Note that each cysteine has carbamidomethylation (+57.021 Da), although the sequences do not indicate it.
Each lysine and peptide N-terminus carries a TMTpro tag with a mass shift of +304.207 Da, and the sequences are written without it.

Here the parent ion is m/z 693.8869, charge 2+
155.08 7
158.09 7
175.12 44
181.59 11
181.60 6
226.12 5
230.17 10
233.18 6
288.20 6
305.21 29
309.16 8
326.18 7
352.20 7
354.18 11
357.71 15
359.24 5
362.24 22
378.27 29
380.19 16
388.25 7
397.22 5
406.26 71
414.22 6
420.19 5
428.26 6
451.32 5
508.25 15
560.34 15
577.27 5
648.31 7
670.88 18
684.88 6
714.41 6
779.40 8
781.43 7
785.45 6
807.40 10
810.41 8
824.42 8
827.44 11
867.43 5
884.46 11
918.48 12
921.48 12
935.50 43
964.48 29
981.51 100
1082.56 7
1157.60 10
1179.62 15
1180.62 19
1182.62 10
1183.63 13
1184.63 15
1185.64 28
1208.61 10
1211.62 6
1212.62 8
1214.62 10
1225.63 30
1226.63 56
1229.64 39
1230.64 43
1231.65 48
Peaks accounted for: 175.12: y1 | 288.20: y2 | 359.24: y3 | 827.44: y8 | 414.22: y8++ | 884.46: y9 | 981.51: y10 | 406.26: b1 | 560.34: b3 | 714.41: b5 | 785.45: b6 | 158.09: y1-NH3 | 810.41: y8-NH3 | 867.43: y9-NH3 | 964.48: y10-NH3 | 378.27: a1 | 684.88: precursor-H2O++ | 226.12: int(PGA) | 309.16: int(PGPG) | 354.18: int(PGAQ) | 380.19: int(PGPGA) | 508.25: int(PGPGAQ) | 305.21: whole tag
Possible peptides:
- TPGPGAQS(+27.99)ALR (85%)
Molecular formula: C53[13C]7H100N16[15N]2O19
Calculated monoisotopic mass: 1385.7588 Da
Precursor error: +0.3 ppm
Intensity explained: 42%
Cleavages seen: 8 of 10
Source protein: Small ribosomal subunit protein uS11 (Rps14, P62264)

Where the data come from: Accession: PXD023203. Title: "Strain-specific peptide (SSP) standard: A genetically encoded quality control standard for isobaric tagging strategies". This sample is of Mus musculus origin. The digestion used trypsin. Instrument used: Orbitrap Eclipse. Fragmentation used: HCD.